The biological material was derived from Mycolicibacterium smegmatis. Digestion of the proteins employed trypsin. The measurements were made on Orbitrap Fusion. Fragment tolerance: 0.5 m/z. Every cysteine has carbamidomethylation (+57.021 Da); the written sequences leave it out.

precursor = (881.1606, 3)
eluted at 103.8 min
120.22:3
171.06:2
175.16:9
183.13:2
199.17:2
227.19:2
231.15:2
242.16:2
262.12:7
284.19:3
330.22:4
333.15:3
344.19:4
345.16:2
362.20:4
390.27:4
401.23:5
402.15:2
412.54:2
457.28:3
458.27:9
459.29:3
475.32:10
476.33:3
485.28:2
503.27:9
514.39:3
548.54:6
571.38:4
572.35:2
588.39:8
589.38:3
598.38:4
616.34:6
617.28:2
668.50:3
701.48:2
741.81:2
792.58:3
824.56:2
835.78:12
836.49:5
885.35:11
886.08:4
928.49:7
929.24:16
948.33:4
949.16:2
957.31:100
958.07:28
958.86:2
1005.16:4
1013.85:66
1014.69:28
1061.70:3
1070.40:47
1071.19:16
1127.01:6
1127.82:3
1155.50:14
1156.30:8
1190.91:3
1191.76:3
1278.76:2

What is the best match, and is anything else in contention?
GGFAGLLLGSVSTSVAEAAERPVVVVR
Match confidence: 0.99
Close rivals: -

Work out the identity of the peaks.
- 120.22: immonium F
- 175.16: y1+
- 262.12: b3+
- 333.15: b4+
- 390.27: b5+
- 475.32: a6+
- 485.28: b6-H2O+
- 503.27: b6+
- 571.38: y5+
- 572.35: y5+ 13C
- 598.38: b7-H2O+
- 616.34: b7+
- 617.28: b7+ 13C
- 668.50: y6+
- 824.56: y7+
- 835.78: y16++
- 885.35: y17++
- 928.49: y18++
- 957.31: y19++
- 1013.85: y20++
- 1070.40: y21++
- 1155.50: y23++
- 1190.91: y24++
- 1278.76: y12-NH3+